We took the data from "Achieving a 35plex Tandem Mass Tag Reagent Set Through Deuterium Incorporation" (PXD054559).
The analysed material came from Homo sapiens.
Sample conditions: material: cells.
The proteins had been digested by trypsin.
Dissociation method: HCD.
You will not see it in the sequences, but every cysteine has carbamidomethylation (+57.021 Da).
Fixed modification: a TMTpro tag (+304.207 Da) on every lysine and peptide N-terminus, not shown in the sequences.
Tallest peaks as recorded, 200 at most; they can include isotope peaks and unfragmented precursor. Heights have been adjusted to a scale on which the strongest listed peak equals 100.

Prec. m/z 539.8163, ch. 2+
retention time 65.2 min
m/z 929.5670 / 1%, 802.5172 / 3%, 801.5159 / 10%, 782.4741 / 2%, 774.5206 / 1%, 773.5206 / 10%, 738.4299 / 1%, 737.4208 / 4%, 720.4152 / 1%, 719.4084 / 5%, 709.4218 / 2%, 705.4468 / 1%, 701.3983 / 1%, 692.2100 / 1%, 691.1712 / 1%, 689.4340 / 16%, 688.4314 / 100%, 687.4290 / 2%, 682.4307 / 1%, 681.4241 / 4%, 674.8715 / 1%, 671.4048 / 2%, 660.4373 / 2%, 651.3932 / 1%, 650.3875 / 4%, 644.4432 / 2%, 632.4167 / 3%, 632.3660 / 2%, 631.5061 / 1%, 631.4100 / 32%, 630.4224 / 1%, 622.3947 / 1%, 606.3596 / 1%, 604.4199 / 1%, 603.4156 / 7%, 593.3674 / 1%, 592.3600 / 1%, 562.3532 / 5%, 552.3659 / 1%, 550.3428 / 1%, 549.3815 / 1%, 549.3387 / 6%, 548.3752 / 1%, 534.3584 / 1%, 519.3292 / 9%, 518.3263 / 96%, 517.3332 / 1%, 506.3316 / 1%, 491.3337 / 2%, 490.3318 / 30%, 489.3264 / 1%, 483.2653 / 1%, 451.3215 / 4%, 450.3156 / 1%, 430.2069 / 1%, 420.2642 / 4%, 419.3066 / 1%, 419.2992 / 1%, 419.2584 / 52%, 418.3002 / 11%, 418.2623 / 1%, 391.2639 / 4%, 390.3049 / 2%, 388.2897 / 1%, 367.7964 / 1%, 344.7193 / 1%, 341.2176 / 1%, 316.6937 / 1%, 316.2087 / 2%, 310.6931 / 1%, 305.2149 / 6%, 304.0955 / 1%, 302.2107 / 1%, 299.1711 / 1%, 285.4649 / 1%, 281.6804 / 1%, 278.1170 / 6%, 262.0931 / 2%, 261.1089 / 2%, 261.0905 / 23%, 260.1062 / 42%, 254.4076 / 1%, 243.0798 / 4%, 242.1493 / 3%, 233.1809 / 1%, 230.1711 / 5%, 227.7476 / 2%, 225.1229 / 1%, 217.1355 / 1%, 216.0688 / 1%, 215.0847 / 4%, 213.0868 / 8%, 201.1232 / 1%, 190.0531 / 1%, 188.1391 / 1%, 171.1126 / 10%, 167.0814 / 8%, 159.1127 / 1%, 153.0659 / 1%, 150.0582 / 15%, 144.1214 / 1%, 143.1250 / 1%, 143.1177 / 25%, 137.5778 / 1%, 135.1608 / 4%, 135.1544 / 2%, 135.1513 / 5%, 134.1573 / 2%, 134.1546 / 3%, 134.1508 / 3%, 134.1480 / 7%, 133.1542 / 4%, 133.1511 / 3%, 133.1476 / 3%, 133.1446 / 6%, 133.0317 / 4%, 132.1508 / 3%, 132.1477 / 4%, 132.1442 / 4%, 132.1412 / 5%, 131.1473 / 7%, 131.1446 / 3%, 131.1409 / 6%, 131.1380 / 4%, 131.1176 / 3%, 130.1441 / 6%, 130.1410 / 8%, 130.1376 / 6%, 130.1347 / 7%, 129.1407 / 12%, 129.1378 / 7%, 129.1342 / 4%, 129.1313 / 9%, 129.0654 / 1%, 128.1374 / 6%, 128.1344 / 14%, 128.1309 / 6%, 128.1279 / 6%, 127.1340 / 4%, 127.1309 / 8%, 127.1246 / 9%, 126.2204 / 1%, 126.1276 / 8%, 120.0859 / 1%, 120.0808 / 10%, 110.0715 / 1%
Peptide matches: {"NVIGLQM": "99%"}
Modified residues: only the fixed ones
Chemical formula: C41[13C]7H84N10[15N]2O13S
Calculated monoisotopic mass: 1077.6177 Da
Mass error: +0.3 ppm
Explained intensity: 83%
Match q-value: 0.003
Precursor neutral mass: 1077.618 Da
Peptide ends: one end was not made by the enzyme
Order not shown by the fragments: none
Fragment matches: 126.1276 [reporter ion], 127.1246 [reporter ion], 127.1309 [reporter ion], 127.1340 [reporter ion], 128.1279 [reporter ion], 128.1309 [reporter ion], 128.1344 [reporter ion], 128.1374 [reporter ion], 129.1313 [reporter ion], 129.1342 [reporter ion], 129.1378 [reporter ion], 129.1407 [reporter ion], 130.1347 [reporter ion], 130.1376 [reporter ion], 130.1410 [reporter ion], 130.1441 [reporter ion], 131.1380 [reporter ion], 131.1409 [reporter ion], 131.1446 [reporter ion], 131.1473 [reporter ion], 132.1412 [reporter ion], 132.1442 [reporter ion], 132.1477 [reporter ion], 132.1508 [reporter ion], 133.1446 [reporter ion], 133.1476 [reporter ion], 133.1511 [reporter ion], 133.1542 [reporter ion], 134.1480 [reporter ion], 134.1508 [reporter ion], 134.1546 [reporter ion], 134.1573 [reporter ion], 135.1513 [reporter ion], 135.1544 [reporter ion], 135.1608 [reporter ion], 143.1177 [internal IG-CO], 144.1214 [internal IG-CO isotope], 150.0582 [y1], 171.1126 [internal IG], 242.1493 [internal LQ], 260.1062 [y2-H2O], 261.0905 [y2-NH3], 261.1089 [y2-H2O isotope], 262.0931 [y2-NH3 isotope], 278.1170 [y2], 299.1711 [internal GLQ], 305.2149 [intact tag], 391.2639 [a1], 419.2584 [b1], 420.2642 [b1 isotope], 490.3318 [a2], 491.3337 [a2 isotope], 518.3263 [b2], 519.3292 [b2 isotope], 603.4156 [a3], 604.4199 [a3 isotope], 631.4100 [b3], 632.4167 [b3 isotope], 660.4373 [a4], 671.4048 [b4-NH3], 688.4314 [b4], 689.4340 [b4 isotope], 773.5206 [a5], 774.5206 [a5 isotope], 801.5159 [b5], 802.5172 [b5 isotope], 929.5670 [b6]